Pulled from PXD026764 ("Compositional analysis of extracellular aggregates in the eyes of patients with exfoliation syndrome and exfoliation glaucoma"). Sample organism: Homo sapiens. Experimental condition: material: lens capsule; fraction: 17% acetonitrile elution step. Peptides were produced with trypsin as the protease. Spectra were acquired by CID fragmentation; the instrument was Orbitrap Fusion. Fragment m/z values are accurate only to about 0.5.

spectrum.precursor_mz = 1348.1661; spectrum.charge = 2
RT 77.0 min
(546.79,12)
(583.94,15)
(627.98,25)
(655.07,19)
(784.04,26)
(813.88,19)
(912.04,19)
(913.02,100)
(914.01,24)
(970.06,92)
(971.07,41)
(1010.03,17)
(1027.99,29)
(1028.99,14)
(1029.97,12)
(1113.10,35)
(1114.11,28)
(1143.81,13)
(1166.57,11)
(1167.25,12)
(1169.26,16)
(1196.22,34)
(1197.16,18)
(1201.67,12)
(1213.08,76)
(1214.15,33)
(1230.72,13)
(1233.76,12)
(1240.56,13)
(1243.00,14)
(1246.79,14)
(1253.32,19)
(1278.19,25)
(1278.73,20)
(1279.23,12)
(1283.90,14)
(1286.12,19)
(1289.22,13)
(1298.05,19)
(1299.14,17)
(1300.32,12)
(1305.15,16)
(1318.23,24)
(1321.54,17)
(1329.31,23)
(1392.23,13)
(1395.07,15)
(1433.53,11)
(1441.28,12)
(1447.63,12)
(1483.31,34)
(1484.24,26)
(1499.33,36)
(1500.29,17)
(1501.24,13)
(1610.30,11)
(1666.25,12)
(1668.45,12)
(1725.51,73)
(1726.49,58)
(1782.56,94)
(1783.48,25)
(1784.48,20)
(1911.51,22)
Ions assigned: 627.98 (y6) | 913.02 (y9) | 1499.33 (y14) | 1725.51 (y16) | 1911.51 (y18) | 1113.10 (y21 2+) | 583.94 (b4) | 655.07 (b5) | 784.04 (b6) | 970.06 (b8) | 1196.22 (b10) | 1253.32 (b11) | 1782.56 (b15) | 914.01 (y9 isotope) | 971.07 (b8 isotope) | 1197.16 (b10 isotope) | 1500.29 (y14 isotope) | 1726.49 (y16 isotope) | 1783.48 (b15 isotope)
Top candidate: (tmt)-VAALAEGEPEGPWMDVGQ(deam)GPGLER
Probability correct: 40%